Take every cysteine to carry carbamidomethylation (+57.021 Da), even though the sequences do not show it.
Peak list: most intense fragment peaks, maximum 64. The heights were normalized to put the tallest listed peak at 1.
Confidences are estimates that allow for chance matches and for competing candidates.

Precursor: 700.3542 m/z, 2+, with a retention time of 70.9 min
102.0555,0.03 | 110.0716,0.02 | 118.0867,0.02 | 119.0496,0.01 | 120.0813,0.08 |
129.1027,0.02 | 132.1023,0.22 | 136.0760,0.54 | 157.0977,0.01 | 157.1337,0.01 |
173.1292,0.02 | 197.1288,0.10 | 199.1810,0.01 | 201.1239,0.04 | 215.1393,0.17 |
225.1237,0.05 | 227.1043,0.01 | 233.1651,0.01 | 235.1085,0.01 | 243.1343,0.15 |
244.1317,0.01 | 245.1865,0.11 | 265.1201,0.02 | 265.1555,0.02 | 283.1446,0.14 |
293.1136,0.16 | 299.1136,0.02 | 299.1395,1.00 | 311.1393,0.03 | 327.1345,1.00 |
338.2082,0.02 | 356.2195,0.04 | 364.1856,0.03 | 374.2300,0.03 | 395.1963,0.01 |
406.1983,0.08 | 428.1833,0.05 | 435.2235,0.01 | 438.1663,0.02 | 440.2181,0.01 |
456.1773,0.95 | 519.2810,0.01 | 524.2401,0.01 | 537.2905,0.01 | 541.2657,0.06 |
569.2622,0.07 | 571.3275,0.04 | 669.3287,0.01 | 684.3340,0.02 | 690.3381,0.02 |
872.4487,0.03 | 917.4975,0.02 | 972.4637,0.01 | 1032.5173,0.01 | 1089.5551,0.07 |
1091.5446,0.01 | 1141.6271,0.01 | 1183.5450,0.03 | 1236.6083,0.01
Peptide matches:
1) YFGDELRGTSGVV [50%]
Observed mass: 1398.694 Da
Peak assignments: y1 = 118.0867, y6 = 519.2810, y9 = 917.4975, y10 = 1032.5173, y11 = 1089.5551, y12 = 1236.6083, b2 = 311.1393, b11 = 1183.5450, a2 = 283.1446, E immonium = 102.0555, F immonium = 120.0813, Y immonium = 136.0760

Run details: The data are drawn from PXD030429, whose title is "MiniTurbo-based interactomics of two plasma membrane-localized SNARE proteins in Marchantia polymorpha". The sample comes from Marchantia polymorpha. The protease here was trypsin. Spectra were acquired by HCD fragmentation; the instrument was Q Exactive.